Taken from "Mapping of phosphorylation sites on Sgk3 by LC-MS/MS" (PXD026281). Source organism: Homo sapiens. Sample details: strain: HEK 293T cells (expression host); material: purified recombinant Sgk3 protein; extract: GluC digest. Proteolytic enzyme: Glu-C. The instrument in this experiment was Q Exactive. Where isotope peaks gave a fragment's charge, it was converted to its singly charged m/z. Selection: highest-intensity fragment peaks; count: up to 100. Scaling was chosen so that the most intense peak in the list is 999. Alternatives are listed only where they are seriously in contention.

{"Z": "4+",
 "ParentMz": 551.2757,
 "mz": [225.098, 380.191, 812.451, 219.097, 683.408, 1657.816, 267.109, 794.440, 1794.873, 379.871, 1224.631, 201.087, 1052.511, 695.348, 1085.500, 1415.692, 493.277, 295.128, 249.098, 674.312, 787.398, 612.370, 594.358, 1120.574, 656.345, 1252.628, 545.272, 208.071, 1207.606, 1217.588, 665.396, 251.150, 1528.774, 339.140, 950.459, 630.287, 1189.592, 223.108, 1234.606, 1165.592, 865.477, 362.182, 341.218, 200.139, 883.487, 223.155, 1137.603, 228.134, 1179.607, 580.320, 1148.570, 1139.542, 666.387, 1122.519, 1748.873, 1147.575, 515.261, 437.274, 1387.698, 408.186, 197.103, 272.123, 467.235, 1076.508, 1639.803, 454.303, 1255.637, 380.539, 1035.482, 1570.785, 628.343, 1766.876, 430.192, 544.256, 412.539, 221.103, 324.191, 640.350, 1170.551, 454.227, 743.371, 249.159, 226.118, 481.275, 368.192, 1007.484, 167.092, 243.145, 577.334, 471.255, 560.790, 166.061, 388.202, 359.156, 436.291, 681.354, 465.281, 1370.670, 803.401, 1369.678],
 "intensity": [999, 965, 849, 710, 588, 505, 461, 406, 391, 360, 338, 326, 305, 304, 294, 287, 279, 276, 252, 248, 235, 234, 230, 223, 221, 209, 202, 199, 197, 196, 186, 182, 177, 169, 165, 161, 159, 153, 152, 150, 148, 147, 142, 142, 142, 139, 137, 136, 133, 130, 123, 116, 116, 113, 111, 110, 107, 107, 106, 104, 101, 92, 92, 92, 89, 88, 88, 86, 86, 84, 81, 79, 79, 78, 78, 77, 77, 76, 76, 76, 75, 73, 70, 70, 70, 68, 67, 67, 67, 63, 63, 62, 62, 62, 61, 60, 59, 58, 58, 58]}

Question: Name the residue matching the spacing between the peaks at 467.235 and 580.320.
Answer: The gap is 113.085, which matches leucine or isoleucine (L/I), residue mass 113.084.

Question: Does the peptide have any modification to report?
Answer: No modification to report.

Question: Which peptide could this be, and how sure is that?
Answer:
  SHNKLDKDNLSYIEHIFE (prob. 99%)

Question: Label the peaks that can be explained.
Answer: 197.10 (a2); 225.10 (b2); 295.13 (y2); 339.14 (b3); 359.16 (internal-DKD); 362.18 (internal-IEH-H2O); 380.19 (internal-IEH); 430.19 (internal-DNLS); 467.24 (b4); 471.26 (internal-NKLD); 493.28 (internal-IEHI); 545.27 (y4); 580.32 (b5); 674.31 (y5); 695.35 (b6); 787.40 (y6); 950.46 (y7); 1035.48 (b9-NH3); 1052.51 (b9); 1137.60 (a10); 1147.58 (b10-H2O); 1148.57 (b10-NH3); 1165.59 (b10); 1224.63 (a11); 1234.61 (b11-H2O); 1252.63 (b11); 1387.70 (a12); 1415.69 (b12); 1528.77 (b13); 1639.80 (b14-H2O); 1657.82 (b14); 1766.88 (a15); 1794.87 (b15)

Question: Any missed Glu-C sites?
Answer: The count is 1, after E14.